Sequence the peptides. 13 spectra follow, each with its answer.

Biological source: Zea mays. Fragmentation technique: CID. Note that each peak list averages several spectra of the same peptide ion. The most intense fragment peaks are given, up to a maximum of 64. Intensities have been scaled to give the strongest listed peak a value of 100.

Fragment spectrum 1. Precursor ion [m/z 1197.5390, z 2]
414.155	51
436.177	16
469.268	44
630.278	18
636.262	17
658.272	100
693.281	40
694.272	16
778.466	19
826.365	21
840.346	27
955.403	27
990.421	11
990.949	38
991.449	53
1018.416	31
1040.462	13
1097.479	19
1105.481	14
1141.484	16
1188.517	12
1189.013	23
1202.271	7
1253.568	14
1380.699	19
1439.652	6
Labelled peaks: 414.155 -> b4 | 436.177 -> y3 | 630.278 -> a6 | 636.262 -> y5 | 658.272 -> b6 | 693.281 -> y6 | 694.272 -> y6 13C | 826.365 -> b8 | 840.346 -> y7 | 955.403 -> b9 | 990.949 -> y18++ | 991.449 -> y18++ 13C | 1040.462 -> y9 | 1097.479 -> y10 | 1105.481 -> y20++ | 1141.484 -> b10 | 1188.517 -> parent-H2O++ | 1189.013 -> parent-NH3++ | 1253.568 -> y12 | 1439.652 -> y13
Shortlist:
1. SPNDPFPAEWGVGSIFGAEC[Carbamidomethyl]EK	99%

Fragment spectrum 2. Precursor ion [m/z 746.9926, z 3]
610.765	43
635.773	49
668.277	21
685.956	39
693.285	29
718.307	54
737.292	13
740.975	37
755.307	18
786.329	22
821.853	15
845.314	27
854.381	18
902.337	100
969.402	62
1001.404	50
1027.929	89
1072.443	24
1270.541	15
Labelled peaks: 635.773 -> y12++ | 668.277 -> b7 | 693.285 -> y13++ | 737.292 -> b8-H2O | 740.975 -> parent-H2O+++ | 755.307 -> b8 | 786.329 -> y15++ | 821.853 -> y16++ | 845.314 -> y7 | 854.381 -> b9 | 902.337 -> y8 | 969.402 -> b10 | 1001.404 -> y9 | 1027.929 -> y20++ | 1072.443 -> y10 | 1270.541 -> y12
Shortlist:
1. SPPDAEASVDPTAVGDDEHDSK	90%

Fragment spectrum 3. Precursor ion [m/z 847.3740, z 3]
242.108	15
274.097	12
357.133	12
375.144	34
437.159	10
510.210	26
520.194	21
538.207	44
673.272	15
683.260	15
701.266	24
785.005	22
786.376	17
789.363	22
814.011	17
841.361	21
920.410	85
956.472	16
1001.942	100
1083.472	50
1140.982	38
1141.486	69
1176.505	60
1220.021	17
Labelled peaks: 242.108 -> b3-H2O | 274.097 -> internal SAD | 357.133 -> b4-H2O | 375.144 -> b4 | 437.159 -> internal SADY | 510.210 -> a5 | 520.194 -> b5-H2O | 538.207 -> b5 | 673.272 -> a6 | 683.260 -> b6-H2O | 701.266 -> b6 | 786.376 -> y6 | 789.363 -> y13++ | 841.361 -> parent-H2O+++ | 920.410 -> y15++ | 956.472 -> y8 | 1001.942 -> y16++ | 1083.472 -> y17++ | 1176.505 -> y19++ | 1220.021 -> y20++
Shortlist:
1. TSADYYFDSYSHFGIHEEMLK	90%

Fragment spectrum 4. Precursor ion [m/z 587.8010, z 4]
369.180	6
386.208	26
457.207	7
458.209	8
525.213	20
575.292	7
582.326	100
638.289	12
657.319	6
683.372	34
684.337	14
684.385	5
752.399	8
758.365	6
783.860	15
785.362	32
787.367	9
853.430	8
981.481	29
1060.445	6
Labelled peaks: 369.180 -> y3-NH3 | 386.208 -> y3 | 457.207 -> internal PPFD | 525.213 -> b4 | 582.326 -> y5 | 638.289 -> b5 | 683.372 -> y6 | 684.337 -> y12++ | 684.385 -> y6 13C | 783.860 -> b13++ | 785.362 -> b6 | 981.481 -> b8
Shortlist:
1. SYHHLFPVPPFDEVTPVPNR	90%

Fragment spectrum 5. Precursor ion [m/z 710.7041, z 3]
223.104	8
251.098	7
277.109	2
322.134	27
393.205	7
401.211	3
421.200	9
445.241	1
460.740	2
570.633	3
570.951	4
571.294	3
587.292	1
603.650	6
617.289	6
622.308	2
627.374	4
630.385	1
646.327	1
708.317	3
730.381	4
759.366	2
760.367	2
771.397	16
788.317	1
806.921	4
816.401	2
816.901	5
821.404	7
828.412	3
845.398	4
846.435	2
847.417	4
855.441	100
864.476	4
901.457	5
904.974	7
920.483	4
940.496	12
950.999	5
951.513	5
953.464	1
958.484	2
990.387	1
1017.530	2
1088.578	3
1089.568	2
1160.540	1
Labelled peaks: 223.104 -> a2 | 251.098 -> b2 | 322.134 -> b3 | 393.205 -> a4 | 421.200 -> b4 | 603.650 -> y16+++ | 622.308 -> internal PAPNLE | 630.385 -> y5 | 771.397 -> y13++ | 806.921 -> y14++ | 846.435 -> y15-H2O++ | 855.441 -> y15++ | 864.476 -> y7 | 904.974 -> y16++ | 940.496 -> y17++ | 951.513 -> y8 | 1088.578 -> y9 | 1089.568 -> y9 13C
Shortlist:
1. SYAVPAPNLEHSFSTIQLR	99%

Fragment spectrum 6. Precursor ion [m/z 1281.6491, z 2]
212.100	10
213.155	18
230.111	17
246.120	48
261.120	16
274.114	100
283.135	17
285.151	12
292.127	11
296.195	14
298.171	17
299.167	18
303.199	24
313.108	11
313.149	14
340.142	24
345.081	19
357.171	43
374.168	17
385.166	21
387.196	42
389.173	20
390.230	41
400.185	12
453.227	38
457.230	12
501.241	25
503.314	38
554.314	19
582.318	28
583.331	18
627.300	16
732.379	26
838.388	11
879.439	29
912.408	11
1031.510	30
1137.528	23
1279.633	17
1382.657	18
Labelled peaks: 212.100 -> internal NP | 213.155 -> internal LV | 246.120 -> a2 | 274.114 -> b2 | 285.151 -> internal GNL | 303.199 -> y3 | 374.168 -> internal MLE | 387.196 -> b3 | 390.230 -> y4 | 501.241 -> b4 | 503.314 -> y5 | 582.318 -> internal PSGNLL | 583.331 -> internal PSGNLL 13C | 732.379 -> y8 | 838.388 -> b8-H2O | 879.439 -> y9 | 1031.510 -> y20++ | 1137.528 -> y11
Shortlist:
1. SWLNPSGNLLVMLEEFGGDLSGVK	90%

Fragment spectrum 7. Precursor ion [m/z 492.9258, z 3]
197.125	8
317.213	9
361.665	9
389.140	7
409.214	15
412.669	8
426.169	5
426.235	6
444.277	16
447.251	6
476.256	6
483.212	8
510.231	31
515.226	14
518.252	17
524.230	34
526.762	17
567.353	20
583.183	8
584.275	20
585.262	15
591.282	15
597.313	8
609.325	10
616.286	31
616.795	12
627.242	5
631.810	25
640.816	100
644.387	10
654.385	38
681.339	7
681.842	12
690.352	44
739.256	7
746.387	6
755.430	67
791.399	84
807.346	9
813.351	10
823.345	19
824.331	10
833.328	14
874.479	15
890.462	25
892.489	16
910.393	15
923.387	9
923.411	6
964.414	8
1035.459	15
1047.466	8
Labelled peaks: 197.125 -> b2 | 317.213 -> y3 | 361.665 -> b6++ | 389.140 -> internal LDC[Carbamidomethyl] | 409.214 -> internal SHIA | 515.226 -> b9-H2O++ | 518.252 -> y9-NH3++ | 524.230 -> b9++ | 526.762 -> y9++ | 567.353 -> y5 | 584.275 -> y10++ | 585.262 -> b5 | 616.286 -> b11++ | 616.795 -> b11++ 13C | 631.810 -> y11-H2O++ | 640.816 -> y11++ | 654.385 -> y6 | 681.339 -> y12-H2O++ | 681.842 -> y12-NH3++ | 690.352 -> y12++ | 755.430 -> y7 | 874.479 -> y8-H2O | 892.489 -> y8 | 910.393 -> b8 | 1047.466 -> b9
Shortlist:
1. PVLDC[Carbamidomethyl]HTSHIAVK	99%

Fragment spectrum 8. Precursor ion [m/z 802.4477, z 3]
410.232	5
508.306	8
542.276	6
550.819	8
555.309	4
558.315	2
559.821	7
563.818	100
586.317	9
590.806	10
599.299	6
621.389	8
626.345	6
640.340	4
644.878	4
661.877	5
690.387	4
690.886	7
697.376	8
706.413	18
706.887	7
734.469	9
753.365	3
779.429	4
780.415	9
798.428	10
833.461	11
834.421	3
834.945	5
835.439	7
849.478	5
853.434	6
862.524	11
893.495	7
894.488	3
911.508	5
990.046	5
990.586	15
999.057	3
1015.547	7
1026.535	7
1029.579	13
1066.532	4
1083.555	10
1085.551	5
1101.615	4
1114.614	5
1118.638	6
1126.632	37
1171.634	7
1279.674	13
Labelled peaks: 410.232 -> b4-H2O | 555.309 -> y12-NH3++ | 563.818 -> y12++ | 599.299 -> internal PTATLD | 626.345 -> b6 | 661.877 -> y14++ | 690.387 -> y15++ | 697.376 -> b7 | 780.415 -> b8-H2O | 798.428 -> b8 | 833.461 -> y9 | 893.495 -> b9-H2O | 894.488 -> b9-NH3 | 911.508 -> b9 | 1026.535 -> b10 | 1029.579 -> y11 | 1066.532 -> b11-NH3 | 1083.555 -> b11 | 1126.632 -> y12 | 1279.674 -> b13
Shortlist:
1. QVSLPTATLDGPVPPVGALSSALSK	90%

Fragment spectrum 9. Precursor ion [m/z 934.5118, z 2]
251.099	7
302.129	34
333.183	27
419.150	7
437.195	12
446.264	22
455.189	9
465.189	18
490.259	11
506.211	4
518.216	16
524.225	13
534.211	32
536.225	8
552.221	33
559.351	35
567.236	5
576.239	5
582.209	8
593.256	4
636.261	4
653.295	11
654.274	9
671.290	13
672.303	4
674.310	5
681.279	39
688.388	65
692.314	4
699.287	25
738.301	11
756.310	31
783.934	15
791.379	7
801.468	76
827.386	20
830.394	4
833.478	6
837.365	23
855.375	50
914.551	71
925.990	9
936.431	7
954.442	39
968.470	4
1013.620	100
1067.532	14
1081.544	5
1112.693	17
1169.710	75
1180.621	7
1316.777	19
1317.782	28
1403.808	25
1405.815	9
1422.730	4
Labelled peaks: 251.099 -> internal YS | 302.129 -> b3 | 333.183 -> y3 | 437.195 -> a4 | 446.264 -> y4 | 455.189 -> internal YSFG | 465.189 -> b4 | 524.225 -> a5 | 534.211 -> b5-H2O | 552.221 -> b5 | 559.351 -> y5 | 671.290 -> a6 | 672.303 -> a6 13C | 681.279 -> b6-H2O | 688.388 -> y6 | 699.287 -> b6 | 738.301 -> b7-H2O | 756.310 -> b7 | 783.934 -> y14++ | 801.468 -> y7 | 827.386 -> a8 | 833.478 -> y15++ | 837.365 -> b8-H2O | 855.375 -> b8 | 914.551 -> y8 | 925.990 -> parent-NH3++ | 936.431 -> b9-H2O | 954.442 -> b9 | 1013.620 -> y9 | 1067.532 -> b10 | 1112.693 -> y10 | 1169.710 -> y11 | 1180.621 -> b11 | 1316.777 -> y12 | 1317.782 -> y12 13C | 1403.808 -> y13 | 1422.730 -> b13
Shortlist:
1. SDVYSFGVVLLELITGR	99%

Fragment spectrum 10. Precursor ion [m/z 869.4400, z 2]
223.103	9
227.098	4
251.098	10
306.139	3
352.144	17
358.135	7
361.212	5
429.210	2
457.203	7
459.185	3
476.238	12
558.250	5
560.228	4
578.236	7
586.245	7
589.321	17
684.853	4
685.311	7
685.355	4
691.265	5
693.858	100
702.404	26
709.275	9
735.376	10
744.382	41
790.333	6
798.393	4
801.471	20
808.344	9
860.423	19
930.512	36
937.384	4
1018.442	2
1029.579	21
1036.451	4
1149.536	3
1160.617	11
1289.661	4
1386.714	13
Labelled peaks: 223.103 -> a2 | 227.098 -> internal PE | 251.098 -> b2 | 352.144 -> b3 | 358.135 -> internal PEM | 361.212 -> y3 | 457.203 -> internal PEMV | 459.185 -> internal TPEM | 476.238 -> y4 | 560.228 -> b5-H2O | 578.236 -> b5 | 586.245 -> internal PEMVE | 589.321 -> y5 | 684.853 -> y12-H2O++ | 685.311 -> internal PEMVEV | 685.355 -> y12-H2O++ 13C | 691.265 -> b6-H2O | 693.858 -> y12++ | 702.404 -> y6 | 709.275 -> b6 | 735.376 -> y13-H2O++ | 744.382 -> y13++ | 790.333 -> b7-H2O | 801.471 -> y7 | 808.344 -> b7 | 860.423 -> parent-H2O++ | 930.512 -> y8 | 937.384 -> b8 | 1018.442 -> b9-H2O | 1029.579 -> y9 | 1036.451 -> b9 | 1149.536 -> b10 | 1160.617 -> y10 | 1289.661 -> y11 | 1386.714 -> y12
Shortlist:
1. SYTPEMVEVLIDSVR	99%

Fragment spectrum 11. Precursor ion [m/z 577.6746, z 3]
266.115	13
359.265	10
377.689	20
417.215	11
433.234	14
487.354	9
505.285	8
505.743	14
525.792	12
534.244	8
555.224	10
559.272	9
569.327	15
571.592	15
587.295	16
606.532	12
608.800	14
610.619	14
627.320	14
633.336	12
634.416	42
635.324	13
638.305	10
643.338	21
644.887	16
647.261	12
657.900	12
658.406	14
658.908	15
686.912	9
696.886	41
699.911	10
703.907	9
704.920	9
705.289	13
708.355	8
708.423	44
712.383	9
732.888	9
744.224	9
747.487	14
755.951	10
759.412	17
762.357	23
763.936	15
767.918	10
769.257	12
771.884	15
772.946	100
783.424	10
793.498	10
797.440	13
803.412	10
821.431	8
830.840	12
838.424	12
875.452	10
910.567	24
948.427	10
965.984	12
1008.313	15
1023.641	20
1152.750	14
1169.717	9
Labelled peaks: 359.265 -> y3 | 487.354 -> y4 | 634.416 -> y5 | 657.900 -> y10++ | 658.406 -> y10++ 13C | 658.908 -> y10++ 13C2 | 699.911 -> y11-NH3++ | 708.355 -> b6 | 708.423 -> y11++ | 747.487 -> y6 | 763.936 -> y12-H2O++ | 772.946 -> y12++ | 803.412 -> b7-H2O | 821.431 -> b7 | 910.567 -> y7 | 1023.641 -> y8
Shortlist:
1. SVETYKIYIFKVLK	99%

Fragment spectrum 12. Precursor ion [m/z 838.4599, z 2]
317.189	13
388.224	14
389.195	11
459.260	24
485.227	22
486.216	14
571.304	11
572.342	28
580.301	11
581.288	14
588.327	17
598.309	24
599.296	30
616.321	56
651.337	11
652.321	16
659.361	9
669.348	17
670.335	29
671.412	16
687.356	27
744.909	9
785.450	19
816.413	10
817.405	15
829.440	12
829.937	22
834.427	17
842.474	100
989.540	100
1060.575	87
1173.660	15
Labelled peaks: 317.189 -> y3 | 388.224 -> y4 | 389.195 -> b4 | 459.260 -> y5 | 485.227 -> b5-H2O | 486.216 -> b5-NH3 | 572.342 -> y6 | 588.327 -> a6 | 598.309 -> b6-H2O | 599.296 -> b6-NH3 | 616.321 -> b6 | 659.361 -> a7 | 669.348 -> b7-H2O | 670.335 -> b7-NH3 | 671.412 -> y7 | 687.356 -> b7 | 785.450 -> y8 | 816.413 -> b8-H2O | 817.405 -> b8-NH3 | 829.440 -> parent-H2O++ | 829.937 -> parent-NH3++ | 834.427 -> b8 | 842.474 -> y9 | 989.540 -> y10 | 1060.575 -> y11 | 1173.660 -> y12
Shortlist:
1. STLSNLAFGNVIAAAAR	99%

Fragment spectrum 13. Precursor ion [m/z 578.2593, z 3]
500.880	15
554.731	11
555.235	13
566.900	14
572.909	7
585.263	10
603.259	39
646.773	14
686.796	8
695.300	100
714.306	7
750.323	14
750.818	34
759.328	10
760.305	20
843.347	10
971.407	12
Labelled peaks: 554.731 -> y9++ | 555.235 -> y9++ 13C | 585.263 -> y5 | 603.259 -> b11++ | 646.773 -> y11++ | 686.796 -> y12-NH3++ | 695.300 -> y12++ | 714.306 -> y6 | 750.323 -> y13-H2O++ | 750.818 -> y13-NH3++ | 759.328 -> y13++ | 843.347 -> y7 | 971.407 -> y8
Shortlist:
1. TNQPSPHQEEGHESR	99%